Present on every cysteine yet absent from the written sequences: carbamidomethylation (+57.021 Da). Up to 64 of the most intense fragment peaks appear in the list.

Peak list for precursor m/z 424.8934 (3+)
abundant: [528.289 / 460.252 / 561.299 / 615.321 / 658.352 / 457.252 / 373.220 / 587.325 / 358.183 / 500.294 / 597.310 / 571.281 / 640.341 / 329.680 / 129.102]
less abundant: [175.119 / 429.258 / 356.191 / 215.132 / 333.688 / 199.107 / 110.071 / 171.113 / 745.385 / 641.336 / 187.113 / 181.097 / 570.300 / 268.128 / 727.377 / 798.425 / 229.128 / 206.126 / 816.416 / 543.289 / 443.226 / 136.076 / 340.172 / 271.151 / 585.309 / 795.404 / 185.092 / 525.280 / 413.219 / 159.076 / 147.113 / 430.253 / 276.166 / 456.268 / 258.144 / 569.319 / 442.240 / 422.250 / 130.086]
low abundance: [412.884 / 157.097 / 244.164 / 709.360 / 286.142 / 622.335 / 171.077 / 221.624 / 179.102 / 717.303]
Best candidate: RNSVASPTSPTR
Match confidence: 99%
Mods: none; Elemental formula: C51H89N19O19; Calculated monoisotopic mass: 1271.6582 Da; Mass error: +0.1 ppm; Intensity explained: 81%; Bond coverage: 10 of 11; Precursor neutral mass: 1271.658 Da; Order not shown by the fragments: R1-N2
Ion assignments:
  157.097 int(SP-CO)
  159.076 int(AS)
  171.113 int(VA)
  175.119 y(1)
  181.097 int(PT-H2O)
  185.092 int(SP)
  187.113 y(3)++
  199.107 int(PT)
  221.624 y(4)-H2O++
  229.128 b(4)++
  258.144 int(SVA)
  268.128 int(SPT-H2O)
  271.151 b(2)
  276.166 y(2)
  286.142 int(SPT)
  329.680 y(6)++
  340.172 b(3)-H2O
  356.191 y(3)-NH3
  358.183 b(3)
  373.220 y(3)
  429.258 a(4)
  442.240 y(4)-H2O
  443.226 y(4)-NH3
  457.252 b(4)
  460.252 y(4)
  500.294 a(5)
  528.289 b(5)
  543.289 y(5)-H2O
  561.299 y(5)
  587.325 a(6)
  597.310 b(6)-H2O
  615.321 b(6)
  640.341 y(6)-H2O
  658.352 y(6)
  727.377 y(7)-H2O
  745.385 y(7)
  795.404 b(8)-H2O
  816.416 y(8)

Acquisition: Peptides were fragmented with HCD. Source: synthetic peptides.